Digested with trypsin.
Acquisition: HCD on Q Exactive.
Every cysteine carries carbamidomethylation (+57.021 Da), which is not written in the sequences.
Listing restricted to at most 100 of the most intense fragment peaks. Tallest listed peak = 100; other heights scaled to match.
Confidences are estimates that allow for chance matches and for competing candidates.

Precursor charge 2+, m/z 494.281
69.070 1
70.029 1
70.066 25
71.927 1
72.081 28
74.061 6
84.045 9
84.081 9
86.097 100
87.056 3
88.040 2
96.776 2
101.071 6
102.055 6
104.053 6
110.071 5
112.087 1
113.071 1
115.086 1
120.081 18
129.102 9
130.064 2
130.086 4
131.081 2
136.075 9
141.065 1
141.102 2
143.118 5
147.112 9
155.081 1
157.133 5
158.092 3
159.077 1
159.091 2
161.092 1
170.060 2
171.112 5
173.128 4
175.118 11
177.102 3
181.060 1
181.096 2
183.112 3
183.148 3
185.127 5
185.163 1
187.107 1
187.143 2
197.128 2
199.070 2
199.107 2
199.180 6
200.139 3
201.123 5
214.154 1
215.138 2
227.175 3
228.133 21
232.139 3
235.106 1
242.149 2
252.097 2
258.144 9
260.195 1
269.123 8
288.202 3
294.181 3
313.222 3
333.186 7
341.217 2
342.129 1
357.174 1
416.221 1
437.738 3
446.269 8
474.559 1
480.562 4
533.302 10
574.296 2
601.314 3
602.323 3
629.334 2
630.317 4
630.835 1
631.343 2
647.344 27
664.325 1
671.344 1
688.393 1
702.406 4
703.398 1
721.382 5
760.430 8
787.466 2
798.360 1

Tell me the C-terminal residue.
Arginine, R.

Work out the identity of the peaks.
T immonium 74.061, L/I immonium 86.097, a(2) 87.056, R-17 immonium 112.087, int(TG-28) 131.081, int(TG-18) 141.065, int(GL-28) 143.118, y(1)-17 158.092, int(TG) 159.077, int(GL) 171.112, int(SL-28) 173.128, y(1) 175.118, int(SL-18) 183.112, int(LT-28) 187.143, int(LT-18) 197.128, int(LL-28) 199.180, a(3) 200.139, int(SL) 201.123, int(LT) 215.138, int(LL) 227.175, b(3) 228.133, y(2) 232.139, a(4) 313.222, y(3) 333.186, b(4) 341.217, y(4) 446.269, y(5) 533.302, y(6)-18 629.334, y(6)-17 630.317, y(6) 647.344, y(7) 760.430

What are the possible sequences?
GGLLNSLTGR - near certain

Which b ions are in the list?
b3 and b4.

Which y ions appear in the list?
y1, y2, y3, y4, y5, y6 and y7.

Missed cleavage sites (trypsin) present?
Count: 0.